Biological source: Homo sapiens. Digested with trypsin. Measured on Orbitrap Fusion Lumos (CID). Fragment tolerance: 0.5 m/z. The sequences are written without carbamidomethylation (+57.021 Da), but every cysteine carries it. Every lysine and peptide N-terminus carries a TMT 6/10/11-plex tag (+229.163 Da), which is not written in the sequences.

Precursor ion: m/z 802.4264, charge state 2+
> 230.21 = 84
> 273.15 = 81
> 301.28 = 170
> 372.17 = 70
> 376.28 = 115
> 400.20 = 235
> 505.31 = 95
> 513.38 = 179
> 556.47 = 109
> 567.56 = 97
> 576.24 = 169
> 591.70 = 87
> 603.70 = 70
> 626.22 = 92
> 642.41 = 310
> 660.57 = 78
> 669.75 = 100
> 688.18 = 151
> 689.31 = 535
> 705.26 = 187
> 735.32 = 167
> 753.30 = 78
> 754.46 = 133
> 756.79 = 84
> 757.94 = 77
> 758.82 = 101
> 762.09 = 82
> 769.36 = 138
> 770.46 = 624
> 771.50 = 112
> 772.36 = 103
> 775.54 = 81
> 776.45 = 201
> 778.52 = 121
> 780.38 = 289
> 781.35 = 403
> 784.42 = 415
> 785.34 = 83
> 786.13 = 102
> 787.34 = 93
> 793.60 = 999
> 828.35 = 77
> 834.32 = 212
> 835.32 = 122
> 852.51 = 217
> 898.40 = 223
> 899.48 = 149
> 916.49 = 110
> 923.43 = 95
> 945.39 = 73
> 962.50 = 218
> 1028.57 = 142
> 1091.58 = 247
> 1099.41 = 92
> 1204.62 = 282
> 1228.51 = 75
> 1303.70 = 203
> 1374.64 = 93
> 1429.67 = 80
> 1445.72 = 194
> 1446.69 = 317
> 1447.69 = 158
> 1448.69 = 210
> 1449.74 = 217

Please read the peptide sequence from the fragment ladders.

The neutral mass is 1602.838 Da for the 2+ precursor at m/z 802.4264.

y ladder, read from the C-terminal end, beginning with water plus a proton (19.018):
y? 576.24: +557.22 = an unassigned stretch
y? 705.26: +129.02 = E
y? 834.32: +129.06 = E
y? 962.50: +128.18 = Q
y? 1091.58: +129.08 = E
y? 1204.62: +113.04 = L/I
y? 1303.70: +99.08 = V
Subtract the last y ion from the whole peptide (MH+): 300.15 = A with the terminal +229.16

b ions: N-terminus first, starting mass one proton (1.007):
b1 301.28: +300.27 = A with the terminal +229.16
b2 400.20: +98.92 = V
b3 513.38: +113.18 = L/I
b4 642.41: +129.03 = E
b5 770.46: +128.05 = Q
b7 1028.57: +258.11 = perhaps E + E
b? 1429.67: +401.10 = an unassigned stretch
Taking water and the last b ion from MH+ leaves 156.16 = R

That gives AVLEQEE[gap 401.10]R; these steps do not settle the rest. L stands for leucine or isoleucine, which have the same mass.

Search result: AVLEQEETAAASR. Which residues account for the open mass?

401.10 = TAAAS (calculated 401.191)
Calculated mass 1602.842 Da; observed 1602.838 Da.

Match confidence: 0.98
Peak annotations: [(273.15, "a1"), (301.28, "b1"), (372.17, "a2"), (400.20, "b2"), (513.38, "b3"), (576.24, "y6"), (642.41, "b4"), (705.26, "y7"), (753.30, "b5-NH3"), (770.46, "b5"), (771.50, "b5 isotope"), (793.60, "p-H2O 2+"), (834.32, "y8"), (835.32, "y8 isotope"), (945.39, "y9-NH3"), (962.50, "y9"), (1028.57, "b7"), (1091.58, "y10"), (1204.62, "y11"), (1303.70, "y12"), (1429.67, "b12")]